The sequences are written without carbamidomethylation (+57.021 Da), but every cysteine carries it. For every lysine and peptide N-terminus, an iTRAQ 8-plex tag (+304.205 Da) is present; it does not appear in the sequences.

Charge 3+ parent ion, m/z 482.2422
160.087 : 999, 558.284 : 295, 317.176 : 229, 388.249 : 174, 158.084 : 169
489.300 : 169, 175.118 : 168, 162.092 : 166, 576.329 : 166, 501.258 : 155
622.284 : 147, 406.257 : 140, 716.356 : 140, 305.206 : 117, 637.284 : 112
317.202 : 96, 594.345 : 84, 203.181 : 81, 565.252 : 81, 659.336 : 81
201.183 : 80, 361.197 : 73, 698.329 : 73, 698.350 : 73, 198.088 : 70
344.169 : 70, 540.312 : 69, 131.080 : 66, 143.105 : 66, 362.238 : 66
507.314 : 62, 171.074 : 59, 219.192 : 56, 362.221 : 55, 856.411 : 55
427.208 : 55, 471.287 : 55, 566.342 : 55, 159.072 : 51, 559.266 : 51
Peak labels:
* 175.118 = y1
* 361.197 = y2
* 565.252 = y4
* 622.284 = y5
* 406.257 = b1
* 507.314 = b2
* 594.345 = b3
* 344.169 = y2-NH3
* 501.258 = y4-CH4SO
* 489.300 = b2-H2O
* 576.329 = b3-H2O
* 566.342 = a3
Call: TTSAGTGGM[Oxidation]WR (99%)
Elemental formula: C53[13C]7H97N18[15N]O20S; Calculated monoisotopic mass: 1443.7083 Da; Error: -2.5 ppm; Intensity explained: 27%; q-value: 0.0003; Order not fixed by the main ion series: A4-T6, G8-M9

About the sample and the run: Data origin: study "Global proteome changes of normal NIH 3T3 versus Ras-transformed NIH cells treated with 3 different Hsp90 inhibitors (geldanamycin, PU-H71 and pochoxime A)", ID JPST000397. Sample organism: Mus musculus. The sample: material: cultured fibroblast cells; time: 24 h treatment; medium: DMEM with 10% fetal bovine serum; mixed in run: normal NIH-3T3 and Ras-transformed NIH-3T3 cells treated with vehicle (DMSO), geldanamycin, PU-H71 or pochoxime A. Digestion of the proteins employed trypsin. Spectra from TripleTOF 5600.